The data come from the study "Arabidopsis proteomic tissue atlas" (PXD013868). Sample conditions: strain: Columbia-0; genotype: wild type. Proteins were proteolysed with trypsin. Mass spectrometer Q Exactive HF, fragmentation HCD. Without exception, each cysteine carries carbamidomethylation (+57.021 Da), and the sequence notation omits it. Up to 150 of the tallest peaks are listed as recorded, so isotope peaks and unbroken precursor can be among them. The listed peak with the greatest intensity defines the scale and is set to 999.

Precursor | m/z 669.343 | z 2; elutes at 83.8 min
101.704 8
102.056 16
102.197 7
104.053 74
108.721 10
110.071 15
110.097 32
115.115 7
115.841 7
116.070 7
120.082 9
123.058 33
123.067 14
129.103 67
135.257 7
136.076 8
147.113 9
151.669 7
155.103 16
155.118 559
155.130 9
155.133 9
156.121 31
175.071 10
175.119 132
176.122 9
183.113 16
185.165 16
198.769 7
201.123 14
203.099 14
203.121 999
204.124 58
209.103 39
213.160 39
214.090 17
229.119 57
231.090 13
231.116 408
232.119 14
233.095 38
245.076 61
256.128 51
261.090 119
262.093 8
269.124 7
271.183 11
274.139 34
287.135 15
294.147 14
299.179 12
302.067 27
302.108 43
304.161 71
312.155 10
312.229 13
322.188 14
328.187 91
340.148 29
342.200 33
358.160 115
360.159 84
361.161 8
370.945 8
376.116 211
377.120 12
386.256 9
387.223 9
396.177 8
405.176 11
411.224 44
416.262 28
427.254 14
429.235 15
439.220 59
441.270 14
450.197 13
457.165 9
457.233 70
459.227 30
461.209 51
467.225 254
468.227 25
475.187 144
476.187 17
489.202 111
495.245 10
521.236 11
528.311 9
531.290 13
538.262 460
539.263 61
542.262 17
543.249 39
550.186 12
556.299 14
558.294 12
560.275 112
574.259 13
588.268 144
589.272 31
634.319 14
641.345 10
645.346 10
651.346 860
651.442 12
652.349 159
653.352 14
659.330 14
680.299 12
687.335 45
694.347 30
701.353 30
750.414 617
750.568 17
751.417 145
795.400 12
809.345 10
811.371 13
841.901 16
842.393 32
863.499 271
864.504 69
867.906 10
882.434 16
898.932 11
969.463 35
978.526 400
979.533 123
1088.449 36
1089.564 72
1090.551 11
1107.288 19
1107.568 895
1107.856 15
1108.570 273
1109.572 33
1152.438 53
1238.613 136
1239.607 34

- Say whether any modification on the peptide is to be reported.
  None to report.

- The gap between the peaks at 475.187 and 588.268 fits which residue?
  Between the peaks lies a gap of 113.081, matching leucine or isoleucine (L/I), for which the residue mass is 113.084.

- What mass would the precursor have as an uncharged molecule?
  That works out to 1336.671 Da: (m/z − 1.00728) × 2.

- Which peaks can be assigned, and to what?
  175.12 = y1, 304.16 = y2, 467.23 = y3, 538.26 = y4, 651.35 = y5, 750.41 = y6, 863.50 = y7, 978.53 = y8, 1107.57 = y9, 1238.61 = y10, 231.12 = b2, 360.16 = b3, 475.19 = b4, 588.27 = b5, 687.34 = b6, 287.14 = y2-NH3, 450.20 = y3-NH3, 521.24 = y4-NH3, 634.32 = y5-NH3, 1089.56 = y9-H2O, 1090.55 = y9-NH3, 203.12 = a2, 560.28 = a5, 185.17 = int. LV-CO, 201.12 = int. DL-CO, 213.16 = int. LV, 229.12 = int. DL, 233.10 = int. ME-CO, 245.08 = int. ED, 261.09 = int. ME, 328.19 = int. DLV, 340.15 = int. EDL-H2O, 358.16 = int. EDL, 376.12 = int. MED, 441.27 = int. DLVL, 489.20 = int. MEDL, 102.06 = E immonium, 104.05 = M immonium, 136.08 = Y immonium, 176.12 = y1 isotope, 204.12 = a2 isotope, 232.12 = b2 isotope, 262.09 = int. ME isotope, 361.16 = b3 isotope, 377.12 = int. MED isotope, 468.23 = y3 isotope, 476.19 = b4 isotope, 539.26 = y4 isotope, 589.27 = b5 isotope, 652.35 = y5 isotope, 653.35 = y5 2nd isotope, 751.42 = y6 isotope, 864.50 = y7 isotope, 979.53 = y8 isotope, 1108.57 = y9 isotope, 1109.57 = y9 2nd isotope, 1239.61 = y10 isotope

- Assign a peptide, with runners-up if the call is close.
  1. VMEDLVLAYER (0.99)
Apparently also in the isolation window: QHEGDLEASASSTYDLQR/3 at m/z 669.64, with 416.26 = y3, 531.29 = y4, 680.30 = b6, 795.40 = y6, 809.35 = b7, 882.43 = y7, 969.46 = y8